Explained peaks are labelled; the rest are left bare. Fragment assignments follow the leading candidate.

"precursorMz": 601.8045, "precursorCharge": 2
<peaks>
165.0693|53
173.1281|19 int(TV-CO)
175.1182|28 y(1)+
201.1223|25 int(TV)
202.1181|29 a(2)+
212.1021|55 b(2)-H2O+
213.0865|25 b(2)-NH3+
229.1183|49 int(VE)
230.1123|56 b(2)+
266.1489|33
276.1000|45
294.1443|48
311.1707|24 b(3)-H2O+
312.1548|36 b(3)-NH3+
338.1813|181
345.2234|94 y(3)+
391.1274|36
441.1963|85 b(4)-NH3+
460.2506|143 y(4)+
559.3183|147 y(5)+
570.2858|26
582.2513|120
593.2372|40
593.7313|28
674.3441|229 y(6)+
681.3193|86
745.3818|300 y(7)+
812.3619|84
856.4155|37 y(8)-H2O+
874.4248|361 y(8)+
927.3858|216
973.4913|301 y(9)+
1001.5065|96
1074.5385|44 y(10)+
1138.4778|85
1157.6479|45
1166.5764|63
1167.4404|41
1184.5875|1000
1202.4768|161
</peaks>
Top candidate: QTVEADVN(+0.98)GLR - 0.99
Modifications: deamidation on N8
Precursor error: +0.5 ppm
Explained intensity: 46%
Protein match: Keratin, type I cytoskeletal 16 (KRT16, P08779)
Location: 214-224
Residues the ladder does not order: G9-L10

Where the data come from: The sample was taken from Mus musculus. The study identifies proteins interacting with the coinhibitory receptor PD-1 in primary mouse CD4+ effector T cells by affinity purification of endogenously Twin-Strep-tagged PD-1 followed by mass spectrometry. Cells from PD-1-OST knock-in mice and from wild-type control mice were left unstimulated or treated with pervanadate for 2, 5 or 15 min, in three independent biological replicates. Short-term expanded CD4+ T cells were lysed in n-dodecyl-β-maltoside buffer. Affinity purification was on Strep-Tactin beads with D-biotin elution, then tryptic digestion. Analysis was on an Orbitrap Fusion Lumos using DDA HCD for the spectral library and SWATH-MS for quantification. Recorded for this sample: material: CD4+ effector T cells; extract: Strep-Tactin affinity purification of PD-1 complexes. Proteolytic enzyme: trypsin. Instrument of acquisition: Orbitrap Fusion Lumos. Fragments with a clear isotope pattern were recalculated as singly charged ions.